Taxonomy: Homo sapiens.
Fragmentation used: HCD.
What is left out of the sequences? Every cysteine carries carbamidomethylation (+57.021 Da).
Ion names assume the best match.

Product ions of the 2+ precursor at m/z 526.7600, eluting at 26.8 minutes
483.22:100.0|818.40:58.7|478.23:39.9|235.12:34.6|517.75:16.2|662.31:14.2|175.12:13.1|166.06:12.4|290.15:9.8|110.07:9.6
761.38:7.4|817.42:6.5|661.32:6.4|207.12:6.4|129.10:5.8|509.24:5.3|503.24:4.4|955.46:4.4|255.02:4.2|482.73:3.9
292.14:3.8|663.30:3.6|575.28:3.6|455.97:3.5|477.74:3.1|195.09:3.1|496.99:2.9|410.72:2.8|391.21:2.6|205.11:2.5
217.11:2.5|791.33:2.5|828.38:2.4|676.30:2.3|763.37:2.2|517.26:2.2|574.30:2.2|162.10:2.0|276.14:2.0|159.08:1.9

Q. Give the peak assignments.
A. imm(H) at 110.07 | y1 at 175.12 | int HG at 195.09 | a2 at 207.12 | b2-H2O at 217.11 | b2 at 235.12 | y2 at 290.15 | b3 at 292.14 | b4 at 391.21 | precursor-H2O 2+ at 517.75 | y5 at 575.28 | y6 at 662.31 | y7 at 761.38 | b8 at 763.37 | y8 at 818.40 | y9 at 955.46

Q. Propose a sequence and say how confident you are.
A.
- PHGVSGVQ[+0.9840]DR, 99%

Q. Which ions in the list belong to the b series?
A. b2, b3, b4 and b8.

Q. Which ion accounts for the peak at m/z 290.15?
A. m/z 290.15 is labelled y2, which refers to the last 2 residues (DR), charge 1+.

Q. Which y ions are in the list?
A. y1, y2, y5, y6, y7, y8 and y9.